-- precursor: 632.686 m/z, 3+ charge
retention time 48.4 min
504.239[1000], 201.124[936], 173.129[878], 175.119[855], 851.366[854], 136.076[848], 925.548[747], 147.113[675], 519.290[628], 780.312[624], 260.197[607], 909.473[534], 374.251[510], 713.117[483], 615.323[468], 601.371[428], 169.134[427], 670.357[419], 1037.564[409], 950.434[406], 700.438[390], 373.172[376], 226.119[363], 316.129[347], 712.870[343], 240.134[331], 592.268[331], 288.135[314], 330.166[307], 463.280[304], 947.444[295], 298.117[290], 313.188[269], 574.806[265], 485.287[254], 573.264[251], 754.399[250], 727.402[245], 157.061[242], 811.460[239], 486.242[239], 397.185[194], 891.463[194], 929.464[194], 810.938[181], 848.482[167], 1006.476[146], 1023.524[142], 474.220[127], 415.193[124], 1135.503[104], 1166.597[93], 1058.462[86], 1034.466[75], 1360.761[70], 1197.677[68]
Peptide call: KFLM(ox)YGSKPQVAEIIR
Posterior probability: 99%
Modified residues: oxidation on M4 | Bonds covered: 8 of 15 | Protein's organism: Mus musculus | Measured neutral mass: 1895.036 Da
Explained peaks:
ion	m/z
y1	175.119
y5	601.371
y6	700.438
y8	925.548
y8^2+	463.280
y11	1197.677
y12	1360.761
y13^2+	754.399
y14^2+	810.938
y7-NH3	811.460
internal SKP	313.188
immonium Y	136.076

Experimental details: Species of origin: Mus musculus. Nuclear extracts from 50 million cells, sonication and Benzonase digestion, overnight GFP-trap magnetic agarose immunoprecipitation, five washes. Sample details: material: nuclear extract; extract: GFP-trap immunoprecipitate. The protease used was trypsin. Run on Q Exactive HF-X, fragmented with HCD.